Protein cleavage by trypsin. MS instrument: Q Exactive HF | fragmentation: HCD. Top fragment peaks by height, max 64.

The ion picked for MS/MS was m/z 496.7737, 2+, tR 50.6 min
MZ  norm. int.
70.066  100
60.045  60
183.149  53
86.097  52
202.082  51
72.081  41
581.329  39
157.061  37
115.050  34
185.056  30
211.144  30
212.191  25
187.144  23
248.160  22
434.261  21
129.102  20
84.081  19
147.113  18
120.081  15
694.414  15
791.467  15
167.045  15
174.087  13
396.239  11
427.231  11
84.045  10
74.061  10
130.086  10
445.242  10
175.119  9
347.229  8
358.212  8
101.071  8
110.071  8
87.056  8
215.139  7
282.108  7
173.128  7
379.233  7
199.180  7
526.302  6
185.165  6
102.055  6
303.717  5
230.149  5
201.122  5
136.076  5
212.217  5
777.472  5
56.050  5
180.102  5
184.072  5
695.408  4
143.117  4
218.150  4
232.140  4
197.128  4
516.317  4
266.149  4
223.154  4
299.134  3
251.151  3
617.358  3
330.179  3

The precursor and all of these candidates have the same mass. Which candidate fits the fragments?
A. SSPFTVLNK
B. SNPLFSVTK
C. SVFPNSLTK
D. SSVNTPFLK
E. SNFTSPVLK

B; SNPLFSVTK.

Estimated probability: 99%
Assigned peaks: 60.045: a1, 70.066: immonium P, 72.081: immonium V, 74.061: immonium T, 84.081: immonium K-NH3, 86.097: immonium L/I, 87.056: immonium N, 120.081: immonium F, 129.102: y1-H2O, 130.086: y1-NH3, 147.113: y1, 173.128: internal VT-CO, 174.087: a2, 183.149: internal PL-CO, 184.072: b2-H2O, 185.056: b2-NH3, 201.122: internal VT, 202.082: b2, 211.144: internal PL, 230.149: y2-H2O, 248.160: y2, 282.108: b3-NH3, 299.134: b3, 347.229: y3, 358.212: internal PLF, 396.239: y7++, 434.261: y4, 445.242: internal PLFS, 581.329: y5, 694.414: y6, 791.467: y7